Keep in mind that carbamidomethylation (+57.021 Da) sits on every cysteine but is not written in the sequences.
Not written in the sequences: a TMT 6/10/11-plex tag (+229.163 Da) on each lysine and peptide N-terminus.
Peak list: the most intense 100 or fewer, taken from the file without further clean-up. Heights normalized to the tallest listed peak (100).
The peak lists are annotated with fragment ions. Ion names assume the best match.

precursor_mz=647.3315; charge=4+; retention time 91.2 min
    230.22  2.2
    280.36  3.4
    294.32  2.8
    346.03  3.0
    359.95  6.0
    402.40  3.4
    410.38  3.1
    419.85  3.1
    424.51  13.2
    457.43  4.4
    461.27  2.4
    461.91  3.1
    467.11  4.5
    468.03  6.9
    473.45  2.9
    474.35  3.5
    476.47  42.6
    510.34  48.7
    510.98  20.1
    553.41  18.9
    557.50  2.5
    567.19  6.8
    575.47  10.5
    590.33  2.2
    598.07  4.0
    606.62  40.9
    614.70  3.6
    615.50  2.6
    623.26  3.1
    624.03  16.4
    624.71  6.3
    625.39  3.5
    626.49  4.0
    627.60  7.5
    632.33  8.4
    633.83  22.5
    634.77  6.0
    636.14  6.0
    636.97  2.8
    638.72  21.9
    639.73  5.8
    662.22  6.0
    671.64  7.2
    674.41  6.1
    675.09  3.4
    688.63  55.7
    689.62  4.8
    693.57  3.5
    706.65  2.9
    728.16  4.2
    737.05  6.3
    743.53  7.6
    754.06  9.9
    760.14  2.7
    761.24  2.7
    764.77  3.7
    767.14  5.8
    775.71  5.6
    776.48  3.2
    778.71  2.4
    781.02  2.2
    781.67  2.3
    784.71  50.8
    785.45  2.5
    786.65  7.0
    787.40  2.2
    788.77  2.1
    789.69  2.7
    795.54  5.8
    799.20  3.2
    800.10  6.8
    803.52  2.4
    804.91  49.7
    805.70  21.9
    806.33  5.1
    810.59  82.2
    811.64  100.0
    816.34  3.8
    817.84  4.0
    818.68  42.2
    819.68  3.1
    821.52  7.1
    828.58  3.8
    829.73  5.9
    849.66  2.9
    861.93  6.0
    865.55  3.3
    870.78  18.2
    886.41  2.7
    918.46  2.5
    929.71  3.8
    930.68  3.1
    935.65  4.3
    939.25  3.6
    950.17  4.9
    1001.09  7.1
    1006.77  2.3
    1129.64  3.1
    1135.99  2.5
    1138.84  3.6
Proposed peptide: no confident match
Neutral mass: 2585.297 Da

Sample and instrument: Species: Mus musculus. Recorded for this sample: strain: Diversity Outbred; material: heart; mixed in run: 10 mice of ages 6, 12 and 18 months, both sexes. Proteins were cut into peptides with trypsin. These are CID spectra acquired on Orbitrap Fusion. MS2 resolution: low (0.5 m/z tolerance).